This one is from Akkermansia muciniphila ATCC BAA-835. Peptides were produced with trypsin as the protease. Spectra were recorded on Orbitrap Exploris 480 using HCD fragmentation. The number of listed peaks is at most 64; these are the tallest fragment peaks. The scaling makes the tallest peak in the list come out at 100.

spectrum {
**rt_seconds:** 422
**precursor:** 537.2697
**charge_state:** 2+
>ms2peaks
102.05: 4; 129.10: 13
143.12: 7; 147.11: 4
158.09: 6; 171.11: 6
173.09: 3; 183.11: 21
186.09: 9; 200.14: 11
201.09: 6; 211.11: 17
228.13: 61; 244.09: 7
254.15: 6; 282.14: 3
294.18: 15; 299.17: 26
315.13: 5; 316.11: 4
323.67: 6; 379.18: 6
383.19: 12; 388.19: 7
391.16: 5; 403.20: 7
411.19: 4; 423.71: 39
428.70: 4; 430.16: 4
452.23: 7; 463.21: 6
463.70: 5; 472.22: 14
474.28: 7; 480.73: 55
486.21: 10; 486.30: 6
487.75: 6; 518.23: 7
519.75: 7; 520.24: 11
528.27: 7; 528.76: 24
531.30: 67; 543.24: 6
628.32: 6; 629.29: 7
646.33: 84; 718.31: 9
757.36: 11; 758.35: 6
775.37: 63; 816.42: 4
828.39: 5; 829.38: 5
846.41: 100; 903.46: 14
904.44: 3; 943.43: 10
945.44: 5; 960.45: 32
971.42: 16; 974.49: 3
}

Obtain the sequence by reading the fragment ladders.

The precursor is at m/z 537.2697, its charge is 2+, and its neutral mass is 1072.525 Da.

With water plus a proton (19.018) as the starting point, the y ladder from the C-terminus reads:
y1 147.11: +128.09 = K
y? 474.28: +327.17 = residues not identified by this step
y? 531.30: +57.02 = G
y? 646.33: +115.03 = D
y? 775.37: +129.04 = E
y? 846.41: +71.04 = A
y? 960.45: +114.04 = N
The last y ion falls 113.08 short of MH+, which corresponds to L/I

Reading from the N-terminal end, the b series starts at a proton (1.007):
b2 228.13: +227.12 = a gap that could be A + R, or L/I + N, or Q + V
b3 299.17: +71.04 = A
b5 543.24: +244.07 = a gap that could be D + E, or M(+15.99) + P

What the steps support is LNAEDG<gap 327.17>K; they leave the rest open. L = Leu or Ile.

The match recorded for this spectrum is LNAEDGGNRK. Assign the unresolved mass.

327.17: GNR, 327.166 by calculation
Whole peptide: calculated 1072.526 Da, measured 1072.525.

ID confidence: very high, 99%
Assignments: 102.05 imm. E, 129.10 y1-H2O, 147.11 y1, 158.09 internal NA-CO, 173.09 internal AE-CO, 186.09 internal NA, 200.14 a2, 201.09 internal AE, 211.11 b2-NH3, 228.13 b2, 282.14 b3-NH3, 299.17 b3, 315.13 internal NAE, 316.11 internal AED, 323.67 y6++, 379.18 y7-H2O++, 388.19 y7++, 411.19 b4-NH3, 423.71 y8++, 430.16 internal NAED, 472.22 y9-NH3++, 474.28 y4, 480.73 y9++, 528.27 prec-H2O++, 528.76 prec-NH3++, 531.30 y5, 543.24 b5, 628.32 y6-H2O, 646.33 y6, 757.36 y7-H2O, 758.35 y7-NH3, 775.37 y7, 828.39 y8-H2O, 829.38 y8-NH3, 846.41 y8, 943.43 y9-NH3, 960.45 y9